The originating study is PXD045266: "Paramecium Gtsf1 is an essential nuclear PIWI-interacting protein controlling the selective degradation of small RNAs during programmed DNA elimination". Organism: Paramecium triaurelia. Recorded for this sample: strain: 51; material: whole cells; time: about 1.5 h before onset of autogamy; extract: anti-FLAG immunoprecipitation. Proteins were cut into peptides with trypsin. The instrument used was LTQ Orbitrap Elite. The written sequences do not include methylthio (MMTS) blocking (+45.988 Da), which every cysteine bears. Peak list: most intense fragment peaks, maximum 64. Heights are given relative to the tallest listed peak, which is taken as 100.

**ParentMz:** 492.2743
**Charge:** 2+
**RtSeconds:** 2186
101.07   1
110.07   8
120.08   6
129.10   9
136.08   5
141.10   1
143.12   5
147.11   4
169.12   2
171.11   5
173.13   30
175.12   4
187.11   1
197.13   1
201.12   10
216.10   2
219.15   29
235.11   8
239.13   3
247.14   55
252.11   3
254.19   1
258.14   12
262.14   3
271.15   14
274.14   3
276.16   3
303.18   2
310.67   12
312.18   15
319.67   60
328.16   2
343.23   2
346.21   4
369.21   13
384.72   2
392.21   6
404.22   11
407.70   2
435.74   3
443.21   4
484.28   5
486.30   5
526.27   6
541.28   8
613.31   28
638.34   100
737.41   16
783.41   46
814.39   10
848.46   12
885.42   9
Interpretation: VFVPHTAGR
Reliability: very strong
Chemical formula: C45H70N14O11
Theoretical neutral mass: 982.5348 Da
Backbone bonds with an ion: 6 of 8
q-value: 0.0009
Labelled peaks: 110.07 is immonium H, 120.08 is immonium F, 175.12 is y1, 197.13 is internal VP, 219.15 is a2, 247.14 is b2, 262.14 is y5-H2O++, 271.15 is y5++, 303.18 is y3, 310.67 is y6-H2O++, 319.67 is y6++, 346.21 is b3, 369.21 is y7++, 404.22 is y4, 541.28 is y5, 638.34 is y6, 737.41 is y7